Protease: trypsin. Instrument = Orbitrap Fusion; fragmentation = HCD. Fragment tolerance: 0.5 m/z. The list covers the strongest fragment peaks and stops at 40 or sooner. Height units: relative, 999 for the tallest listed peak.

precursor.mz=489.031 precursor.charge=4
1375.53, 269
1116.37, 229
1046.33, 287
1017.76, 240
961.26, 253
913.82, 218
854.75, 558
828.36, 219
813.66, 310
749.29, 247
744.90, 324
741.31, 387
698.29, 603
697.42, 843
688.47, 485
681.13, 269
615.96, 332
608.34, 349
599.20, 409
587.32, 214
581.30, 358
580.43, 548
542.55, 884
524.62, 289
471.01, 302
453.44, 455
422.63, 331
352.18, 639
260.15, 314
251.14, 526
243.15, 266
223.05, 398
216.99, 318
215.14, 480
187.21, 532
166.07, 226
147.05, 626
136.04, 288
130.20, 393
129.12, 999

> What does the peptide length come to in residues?
17 residues in total.

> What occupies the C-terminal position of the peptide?
K, lysine.

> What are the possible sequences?
ITLHITDLSDLTRDVLK
Estimated confidence: 99%

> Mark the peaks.
mz,ion
129.12,y1-18
147.05,y1
187.21,a2
215.14,b2
243.15,y2-17
260.15,y2
542.55,y14(3+)
580.43,y10(2+)
688.47,y12(2+)
744.90,y13(2+)
813.66,y14(2+)
1046.33,y9
1375.53,y12

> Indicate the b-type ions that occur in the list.
b2.

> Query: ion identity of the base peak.
The peak at m/z 129.12 comes from y1-18, that is, the last residue (K), charge 1+ after loss of water.

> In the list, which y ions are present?
y1, y2, y9, y10, y12, y13 and y14.

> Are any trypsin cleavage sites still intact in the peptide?
Yes: after R13 (1 in all).